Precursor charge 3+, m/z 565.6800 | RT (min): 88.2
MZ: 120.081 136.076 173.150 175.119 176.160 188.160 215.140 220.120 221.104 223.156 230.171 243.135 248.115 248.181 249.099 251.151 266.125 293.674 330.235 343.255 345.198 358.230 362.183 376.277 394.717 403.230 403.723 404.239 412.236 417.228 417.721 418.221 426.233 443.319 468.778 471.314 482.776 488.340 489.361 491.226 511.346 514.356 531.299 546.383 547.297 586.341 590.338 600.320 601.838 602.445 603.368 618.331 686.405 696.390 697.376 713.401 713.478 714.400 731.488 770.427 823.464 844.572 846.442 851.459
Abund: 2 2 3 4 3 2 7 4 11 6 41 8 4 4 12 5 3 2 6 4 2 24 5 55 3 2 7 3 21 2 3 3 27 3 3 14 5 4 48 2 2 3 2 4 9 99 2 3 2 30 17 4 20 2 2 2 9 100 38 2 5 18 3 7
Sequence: (tmt)-QLDQHLEILK(tmt) - almost certain, 99%
Modified residues: a TMT 6/10/11-plex tag on the N-terminus and a TMT 6/10/11-plex tag on K10; Elemental formula: C71[13C]8H133N17[15N]2O21; Theoretical neutral mass: 1694.0133 Da; Precursor mass error: +2.9 ppm; Intensity explained: 79%; Bond coverage: 9 of 9; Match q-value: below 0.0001; From protein: Laminin subunit beta-2 (Lamb2, Q61292); Residues: 1314-1323; Protein's organism: Mus musculus
Assignments: 215.140 LE-CO internal, 223.156 HL-CO internal, 230.171 intact tag, 243.135 LE internal, 251.151 HL internal, 266.125 QH internal, 330.235 a1, 358.230 b1, 376.277 y1, 417.228 b5-H2O++, 417.721 b5-NH3++, 418.221 b5-NH3++ iso1, 426.233 b5++, 443.319 a2, 471.314 b2, 482.776 b6++, 489.361 y2, 547.297 b7++, 586.341 b3, 602.445 y3, 686.405 a4, 696.390 b4-H2O, 697.376 b4-NH3, 713.478 y4-H2O, 714.400 b4, 731.488 y4, 823.464 a5, 844.572 y5, 851.459 b5

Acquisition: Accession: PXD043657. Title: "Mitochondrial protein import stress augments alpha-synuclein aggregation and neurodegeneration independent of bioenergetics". Organism of origin: Mus musculus. Recorded for this sample: material: spinal cord, Triton X-100 insoluble fraction; extract: 0.5% Triton X-100 insoluble fraction. Enzyme used for proteolysis: trypsin. Mass spectrometer: Orbitrap Fusion Lumos.